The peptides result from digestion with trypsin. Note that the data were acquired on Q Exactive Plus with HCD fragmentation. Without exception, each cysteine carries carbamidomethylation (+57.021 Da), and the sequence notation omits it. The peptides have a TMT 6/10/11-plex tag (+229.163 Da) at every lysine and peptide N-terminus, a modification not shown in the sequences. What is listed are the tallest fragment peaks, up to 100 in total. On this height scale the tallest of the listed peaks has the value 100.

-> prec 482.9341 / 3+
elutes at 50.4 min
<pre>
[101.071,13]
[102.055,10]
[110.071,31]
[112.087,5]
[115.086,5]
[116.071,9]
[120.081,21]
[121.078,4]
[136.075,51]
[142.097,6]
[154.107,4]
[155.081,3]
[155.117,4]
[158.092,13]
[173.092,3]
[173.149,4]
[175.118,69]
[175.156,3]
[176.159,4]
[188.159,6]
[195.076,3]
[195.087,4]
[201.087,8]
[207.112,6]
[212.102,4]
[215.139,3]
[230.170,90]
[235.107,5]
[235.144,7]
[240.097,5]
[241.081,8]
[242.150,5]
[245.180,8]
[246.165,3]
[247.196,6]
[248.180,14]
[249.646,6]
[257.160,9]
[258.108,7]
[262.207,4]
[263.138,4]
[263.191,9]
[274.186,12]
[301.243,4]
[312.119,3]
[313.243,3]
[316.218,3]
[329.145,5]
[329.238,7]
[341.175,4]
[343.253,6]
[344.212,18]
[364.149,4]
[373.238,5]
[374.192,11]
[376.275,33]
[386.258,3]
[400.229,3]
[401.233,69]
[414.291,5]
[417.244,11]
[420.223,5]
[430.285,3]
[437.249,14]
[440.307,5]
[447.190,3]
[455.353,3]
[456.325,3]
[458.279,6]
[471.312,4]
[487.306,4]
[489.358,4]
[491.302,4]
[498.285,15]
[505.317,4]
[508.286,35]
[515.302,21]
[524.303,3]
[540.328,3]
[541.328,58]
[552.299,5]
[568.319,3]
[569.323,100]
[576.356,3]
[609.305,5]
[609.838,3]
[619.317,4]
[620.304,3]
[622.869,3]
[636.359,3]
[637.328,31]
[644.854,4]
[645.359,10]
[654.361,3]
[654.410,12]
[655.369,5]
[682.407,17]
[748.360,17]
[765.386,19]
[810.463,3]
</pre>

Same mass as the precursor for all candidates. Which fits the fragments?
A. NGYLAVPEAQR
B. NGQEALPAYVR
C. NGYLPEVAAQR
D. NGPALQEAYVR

Answer: D
Matched fragment ions of the b and y series: 4 for A, 7 for B, 4 for C and 13 for D.

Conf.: 0.99
Interpreted peaks: imm(Q) = 101.071, imm(E) = 102.055, imm(R-NH3) = 112.087, imm(Y) = 136.075, internal GP = 155.081, y1-NH3 = 158.092, internal EA-CO = 173.092, y1 = 175.118, internal EA = 201.087, internal AY-CO = 207.112, intact tag = 230.170, internal AY = 235.107, internal YV-CO = 235.144, internal QE-H2O = 240.097, internal LQ = 242.150, y2-NH3 = 257.160, internal QE = 258.108, internal YV = 263.138, y2 = 274.186, a1 = 316.218, internal QEA = 329.145, b1 = 344.212, internal EAY = 364.149, a2 = 373.238, y6-H2O++ = 374.192, b2 = 401.233, y3-NH3 = 420.223, y3 = 437.249, b3 = 498.285, y4 = 508.286, a4 = 541.328, y10++ = 552.299, b4 = 569.323, y5-H2O = 619.317, y5-NH3 = 620.304, y5 = 637.328, a5 = 654.410, b5 = 682.407, y6-NH3 = 748.360, y6 = 765.386, b6 = 810.463